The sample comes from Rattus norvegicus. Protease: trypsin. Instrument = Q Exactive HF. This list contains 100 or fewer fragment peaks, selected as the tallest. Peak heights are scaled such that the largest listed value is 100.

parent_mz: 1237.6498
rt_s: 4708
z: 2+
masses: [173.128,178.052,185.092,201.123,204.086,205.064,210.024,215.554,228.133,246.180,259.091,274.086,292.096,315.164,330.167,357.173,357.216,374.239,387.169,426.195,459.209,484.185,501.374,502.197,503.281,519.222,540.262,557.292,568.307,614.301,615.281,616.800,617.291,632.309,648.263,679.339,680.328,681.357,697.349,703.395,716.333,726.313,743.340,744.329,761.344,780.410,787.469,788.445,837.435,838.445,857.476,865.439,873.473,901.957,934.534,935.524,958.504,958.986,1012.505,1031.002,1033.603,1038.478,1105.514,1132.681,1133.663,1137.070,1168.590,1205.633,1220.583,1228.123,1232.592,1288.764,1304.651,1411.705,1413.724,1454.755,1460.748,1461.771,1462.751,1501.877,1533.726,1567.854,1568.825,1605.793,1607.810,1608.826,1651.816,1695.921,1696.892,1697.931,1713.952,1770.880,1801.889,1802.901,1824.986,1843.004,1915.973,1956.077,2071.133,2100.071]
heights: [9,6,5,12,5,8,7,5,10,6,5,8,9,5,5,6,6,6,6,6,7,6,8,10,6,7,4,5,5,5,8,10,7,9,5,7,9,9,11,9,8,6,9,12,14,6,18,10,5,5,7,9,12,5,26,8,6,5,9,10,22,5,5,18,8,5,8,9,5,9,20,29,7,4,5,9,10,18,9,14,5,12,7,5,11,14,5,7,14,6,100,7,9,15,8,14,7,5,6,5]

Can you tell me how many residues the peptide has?
It has 23 residues.

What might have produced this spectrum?
GM(+15.99)SLNLEPDNVGVVVFGNDKLIK, probability 99%

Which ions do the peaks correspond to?
173.128 is internal-SL-CO, 201.123 is internal-SL, 205.064 is b2, 228.133 is internal-LN, 274.086 is b3-H2O, 292.096 is b3, 315.164 is internal-SLN, 387.169 is b4-H2O, 426.195 is internal-PDNV, 501.374 is y4, 502.197 is b5-NH3, 519.222 is b5, 568.307 is b6-CH4SO, 614.301 is b6-H2O, 615.281 is b6-NH3, 632.309 is b6, 697.349 is b7-CH4SO, 743.340 is b7-H2O, 744.329 is b7-NH3, 761.344 is b7, 787.469 is y7, 857.476 is y16++, 934.534 is y8, 1033.603 is y9, 1132.681 is y10, 1288.764 is y12, 1501.877 is y14, 1695.921 is y16-H2O, 1713.952 is y16, 1824.986 is y17-H2O, 1843.004 is y17, 1956.077 is y18

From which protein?
ATP synthase F(1) complex subunit alpha, mitochondrial (Atp5f1a, P15999), residues 104 to 126 (shared; other genes: 1).

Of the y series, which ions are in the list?
y4, y7, y8, y9, y10, y12, y14, y16, y17 and y18.

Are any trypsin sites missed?
1; cleavage was missed after K20.